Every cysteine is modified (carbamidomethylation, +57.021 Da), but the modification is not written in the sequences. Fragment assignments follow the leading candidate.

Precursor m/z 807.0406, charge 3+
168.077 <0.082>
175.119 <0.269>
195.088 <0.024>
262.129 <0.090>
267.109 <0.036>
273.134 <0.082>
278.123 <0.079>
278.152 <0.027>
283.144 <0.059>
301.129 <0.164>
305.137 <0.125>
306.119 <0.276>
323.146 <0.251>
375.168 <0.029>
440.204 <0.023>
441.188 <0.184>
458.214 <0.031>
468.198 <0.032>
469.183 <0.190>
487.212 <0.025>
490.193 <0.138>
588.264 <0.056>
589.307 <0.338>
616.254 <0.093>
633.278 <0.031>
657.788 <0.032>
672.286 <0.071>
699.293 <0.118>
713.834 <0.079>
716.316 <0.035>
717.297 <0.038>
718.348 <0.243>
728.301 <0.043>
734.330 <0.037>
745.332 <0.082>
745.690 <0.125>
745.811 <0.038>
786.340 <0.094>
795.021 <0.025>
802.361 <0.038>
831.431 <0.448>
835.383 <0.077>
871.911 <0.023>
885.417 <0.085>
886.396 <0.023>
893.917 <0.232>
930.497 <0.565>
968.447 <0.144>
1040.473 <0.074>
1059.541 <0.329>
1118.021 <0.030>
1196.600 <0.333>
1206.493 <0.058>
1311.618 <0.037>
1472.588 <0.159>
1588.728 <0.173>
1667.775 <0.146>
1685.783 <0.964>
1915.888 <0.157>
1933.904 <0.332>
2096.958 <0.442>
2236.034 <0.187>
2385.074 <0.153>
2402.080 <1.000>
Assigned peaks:
| m/z | ion |
|---|---|
| 175.119 | y1+ +R |
| 589.307 | y5+ |
| 718.348 | y6+ +E |
| 831.431 | y7+ +L |
| 930.497 | y8+ +V |
| 1059.541 | y9+ +E |
| 1196.600 | y10+ +H |
| 1311.618 | y11+ +D |
| 1588.728 | y13+ +YN |
| 1685.783 | y14+ +P |
| 893.917 | y15++ +T |
| 1933.904 | y16+ +F |
| 2096.958 | y17+ +Y |
| 323.146 | b3+ +QGH |
| 633.278 | b5+ +YF |
| 734.330 | b6+ +T |
| 1667.775 | y14-H2O+ |
| 885.417 | y15-NH3++ |
| 1915.888 | y16-H2O+ |
| 1040.473 | y17-NH3++ |
| 168.077 | b2-H2O+ |
| 305.137 | b3-H2O+ |
| 306.119 | b3-NH3+ |
| 468.198 | b4-H2O+ |
| 469.183 | b4-NH3+ |
| 616.254 | b5-NH3+ |
| 716.316 | b6-H2O+ |
| 717.297 | b6-NH3+ |
| 1206.493 | b10-NH3+ |
| 1472.588 | b12-NH3+ |
| 195.088 | int GH |
| 267.109 | int HE |
| 273.134 | int HY-CO |
| 301.129 | int HY |
| 375.168 | int PYN |
| 490.193 | int PYND |
Likeliest peptide: QGHYFTPYNDHEVLEGNKDR
Reliability: confident, 99%
Mods: none; Chemical formula: C106H151N31O35; Calculated mass: 2418.0989 Da; Mass error: +0.4 ppm; Intensity explained: 70%; Order not shown by the fragments: Q1-H3, Y8-N9, G16-D19

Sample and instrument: The sample originates from Nematostella vectensis. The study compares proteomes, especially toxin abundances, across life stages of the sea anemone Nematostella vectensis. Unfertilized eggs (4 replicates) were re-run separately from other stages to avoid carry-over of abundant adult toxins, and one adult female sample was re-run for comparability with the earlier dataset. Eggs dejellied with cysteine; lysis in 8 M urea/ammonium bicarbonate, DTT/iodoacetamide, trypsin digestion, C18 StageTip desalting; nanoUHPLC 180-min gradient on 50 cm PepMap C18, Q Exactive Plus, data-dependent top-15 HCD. The peptides come from proteins digested with trypsin. The peak lists were processed by MaxQuant, which moves fragments of known charge to their 1+ m/z.